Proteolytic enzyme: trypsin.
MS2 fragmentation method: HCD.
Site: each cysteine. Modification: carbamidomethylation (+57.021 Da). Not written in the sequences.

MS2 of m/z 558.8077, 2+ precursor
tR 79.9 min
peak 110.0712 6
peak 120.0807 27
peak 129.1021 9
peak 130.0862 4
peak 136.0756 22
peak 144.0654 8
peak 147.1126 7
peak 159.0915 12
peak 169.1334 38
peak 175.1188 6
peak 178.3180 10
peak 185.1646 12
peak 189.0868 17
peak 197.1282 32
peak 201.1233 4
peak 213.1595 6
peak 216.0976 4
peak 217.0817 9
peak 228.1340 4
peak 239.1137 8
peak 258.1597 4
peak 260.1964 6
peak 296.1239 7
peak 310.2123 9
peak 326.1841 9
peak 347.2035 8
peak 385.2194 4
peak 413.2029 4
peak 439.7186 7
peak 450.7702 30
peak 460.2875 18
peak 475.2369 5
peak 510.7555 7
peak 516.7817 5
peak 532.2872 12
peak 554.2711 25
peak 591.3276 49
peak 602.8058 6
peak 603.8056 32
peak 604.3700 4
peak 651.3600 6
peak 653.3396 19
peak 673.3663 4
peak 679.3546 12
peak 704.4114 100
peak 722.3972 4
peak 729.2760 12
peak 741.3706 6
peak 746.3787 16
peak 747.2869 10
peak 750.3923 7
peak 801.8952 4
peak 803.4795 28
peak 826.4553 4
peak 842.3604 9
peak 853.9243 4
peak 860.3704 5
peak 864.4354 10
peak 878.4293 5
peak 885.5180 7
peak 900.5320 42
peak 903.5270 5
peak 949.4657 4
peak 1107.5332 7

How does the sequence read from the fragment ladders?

The 2+ precursor ion, m/z 558.8077, has neutral mass 1115.601 Da.

y series (read from the C-terminus; start 19.018, water plus a proton):
y1 175.1188: +156.1010 = R
y3 347.2035: +172.0847 = a gap consistent with A + T
y4 460.2875: +113.0840 = L/I
y5 591.3276: +131.0401 = M
y6 704.4114: +113.0838 = L/I
y7 803.4795: +99.0681 = V
y8 900.5320: +97.0525 = P
From the last y ion to the whole peptide (MH+): 216.08 = a gap consistent with D + T, or E + S

b ions: N-terminus first, starting mass one proton (1.007):
b2 217.0817: +216.0744 = a gap consistent with D + T, or E + S
b4 413.2029: +196.1212 = a gap consistent with P + V

So far the sequence reads <gap 216.0744>PVLML<gap 172.0847>R, with masses in place of the unread parts. L stands for leucine or isoleucine, which have the same mass.

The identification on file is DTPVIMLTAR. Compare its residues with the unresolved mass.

The gap of 216.0744 is DT, calculated 216.075.
The gap of 172.0847 is TA, calculated 172.085.
Its calculated mass is 1115.601 Da, and the precursor gives 1115.601.

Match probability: 0.99
Explained peaks: 175.1188: y_1 | 347.2035: y_3 | 460.2875: y_4 | 591.3276: y_5 | 704.4114: y_6 | 803.4795: y_7 | 900.5320: y_8 | 450.7702: y_8(2+) | 217.0817: b_2 | 413.2029: b_4 | 296.1239: b_3-H2O | 189.0868: a_2 | 310.2123: int PVI
Likely interfering peptide: IRDFFANYGDTDEEKAVLK (4+, m/z 558.53): 147.1126: y_1 | 260.1964: y_2 | 385.2194: b_3 | 532.2872: b_4 | 679.3546: b_5 | 750.3923: b_6 | 864.4354: b_7